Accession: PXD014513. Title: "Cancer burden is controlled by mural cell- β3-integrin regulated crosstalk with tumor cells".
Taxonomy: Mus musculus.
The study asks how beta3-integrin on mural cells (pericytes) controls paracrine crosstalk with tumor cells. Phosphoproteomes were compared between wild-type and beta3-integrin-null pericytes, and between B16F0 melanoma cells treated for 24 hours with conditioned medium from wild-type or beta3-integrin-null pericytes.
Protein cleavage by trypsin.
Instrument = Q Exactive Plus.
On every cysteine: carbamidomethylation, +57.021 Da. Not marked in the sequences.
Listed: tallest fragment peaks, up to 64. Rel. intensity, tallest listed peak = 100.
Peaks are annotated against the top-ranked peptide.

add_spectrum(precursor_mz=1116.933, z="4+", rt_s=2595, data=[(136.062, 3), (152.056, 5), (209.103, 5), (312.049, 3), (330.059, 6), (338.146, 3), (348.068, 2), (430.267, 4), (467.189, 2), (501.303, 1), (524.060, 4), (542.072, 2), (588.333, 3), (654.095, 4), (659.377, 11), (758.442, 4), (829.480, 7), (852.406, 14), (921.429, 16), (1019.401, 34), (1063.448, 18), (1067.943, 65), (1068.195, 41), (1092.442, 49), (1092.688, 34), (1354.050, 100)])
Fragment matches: {"precursor-H3PO4++++": 1092.442, "precursor-H3PO4++++ 13C": 1092.688, "y16++": 852.406, "y7": 659.377, "y9": 829.480, "b2": 209.103, "y4": 430.267, "y8": 758.442, "b3": 338.146, "y6": 588.333, "b4": 467.189, "y5": 501.303}
Candidate: AHEEEEEEEEENRDEEEGEAT[Phospho]T[Phospho]EEDDKEEAVASAPSVK
Confidence: 90%
Mods: phosphorylation on T21 and phosphorylation on T22
Formula: C171H264N46O90P2
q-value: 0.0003
Species: Mus musculus
Residues whose order the peaks leave open: A1-H2, E5-T22, E23-E29, P35-K38